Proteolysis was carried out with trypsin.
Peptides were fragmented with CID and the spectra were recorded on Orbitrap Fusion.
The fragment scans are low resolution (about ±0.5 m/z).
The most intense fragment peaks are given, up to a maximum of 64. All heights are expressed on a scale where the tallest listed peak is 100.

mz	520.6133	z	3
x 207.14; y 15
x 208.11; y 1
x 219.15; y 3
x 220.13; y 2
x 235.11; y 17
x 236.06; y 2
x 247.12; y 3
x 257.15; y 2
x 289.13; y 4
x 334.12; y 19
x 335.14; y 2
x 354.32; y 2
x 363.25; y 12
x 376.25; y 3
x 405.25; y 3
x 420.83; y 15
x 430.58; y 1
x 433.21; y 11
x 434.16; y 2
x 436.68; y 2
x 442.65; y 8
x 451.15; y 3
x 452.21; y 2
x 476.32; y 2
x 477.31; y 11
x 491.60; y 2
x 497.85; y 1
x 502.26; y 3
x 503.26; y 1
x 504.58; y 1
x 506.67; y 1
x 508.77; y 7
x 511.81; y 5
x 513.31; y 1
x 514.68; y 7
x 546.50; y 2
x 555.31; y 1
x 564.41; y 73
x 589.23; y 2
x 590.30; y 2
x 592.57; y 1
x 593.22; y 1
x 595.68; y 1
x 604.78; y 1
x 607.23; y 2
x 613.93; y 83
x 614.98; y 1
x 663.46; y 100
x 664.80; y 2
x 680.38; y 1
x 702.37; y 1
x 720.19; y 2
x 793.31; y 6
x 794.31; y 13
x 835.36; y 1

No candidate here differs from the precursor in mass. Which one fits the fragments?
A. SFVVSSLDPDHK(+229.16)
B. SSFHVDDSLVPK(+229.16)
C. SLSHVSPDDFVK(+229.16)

Choice A, SFVVSSLDPDHK(+229.16). Matching the b and y ions to the spectrum gives 16 for A, 3 for B and 4 for C.

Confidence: almost certain
Peak identities: 376.25 is y1, 363.25 is y4 2+, 420.83 is y5 2+, 477.31 is y6 2+, 564.41 is y8 2+, 613.93 is y9 2+, 663.46 is y10 2+, 442.65 is y10 3+, 235.11 is b2, 334.12 is b3, 433.21 is b4, 607.23 is b6, 511.81 is y7-H2O 2+, 502.26 is b5-H2O, 207.14 is a2, 405.25 is a4, 434.16 is b4 iso1, 503.26 is b5-H2O iso1